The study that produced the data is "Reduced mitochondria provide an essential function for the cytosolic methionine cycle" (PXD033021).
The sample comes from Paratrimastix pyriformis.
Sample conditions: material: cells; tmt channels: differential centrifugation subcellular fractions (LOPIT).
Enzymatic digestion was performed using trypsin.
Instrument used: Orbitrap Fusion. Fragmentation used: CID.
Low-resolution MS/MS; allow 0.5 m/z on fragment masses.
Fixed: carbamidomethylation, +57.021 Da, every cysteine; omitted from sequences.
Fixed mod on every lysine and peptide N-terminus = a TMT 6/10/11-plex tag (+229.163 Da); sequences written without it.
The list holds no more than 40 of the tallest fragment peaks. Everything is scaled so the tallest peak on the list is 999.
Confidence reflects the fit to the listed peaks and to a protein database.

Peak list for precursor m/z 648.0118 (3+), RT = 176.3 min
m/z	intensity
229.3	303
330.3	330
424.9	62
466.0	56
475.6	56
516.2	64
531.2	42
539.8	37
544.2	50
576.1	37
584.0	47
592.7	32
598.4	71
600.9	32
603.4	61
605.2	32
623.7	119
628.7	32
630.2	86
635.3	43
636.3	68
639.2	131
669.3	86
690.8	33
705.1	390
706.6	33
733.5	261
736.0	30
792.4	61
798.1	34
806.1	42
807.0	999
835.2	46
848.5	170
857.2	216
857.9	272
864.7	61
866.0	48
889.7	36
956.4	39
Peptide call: LTSFGITECVAGFTPL (confidence 0.90)
PTMs: only the fixed ones | Molecular formula: C86[13C]4H141N18[15N]O26S | Calculated monoisotopic mass: 1941.0120 Da | Precursor mass error: +0.8 ppm | Matched intensity: 62% | Bond coverage: 6 of 15 | Protein match: Cathepsin D (PAPYR_3404, A0ABQ8US88) | Residues: 1614-1629 | Species: Paratrimastix pyriformis | Neutral mass: 1941.014 Da | Specificity: one end was not made by the enzyme | Order taken from the database: L1-E8, C9-V10, P15-L16
Peaks accounted for:
229.3	303	y2
330.3	330	y3
424.9	62	?
466.0	56	?
475.6	56	?
516.2	64	?
531.2	42	?
539.8	37	?
544.2	50	?
576.1	37	?
584.0	47	?
592.7	32	?
598.4	71	?
600.9	32	?
603.4	61	?
605.2	32	?
623.7	119	?
628.7	32	?
630.2	86	?
635.3	43	?
636.3	68	?
639.2	131	?
669.3	86	b10(2+)
690.8	33	?
705.1	390	b11(2+)
706.6	33	?
733.5	261	b12(2+)
736.0	30	?
792.4	61	?
798.1	34	?
806.1	42	?
807.0	999	b13(2+)
835.2	46	?
848.5	170	b6 or b14-H2O(2+)
857.2	216	?
857.9	272	b14(2+)
864.7	61	y8
866.0	48	?
889.7	36	?
956.4	39	?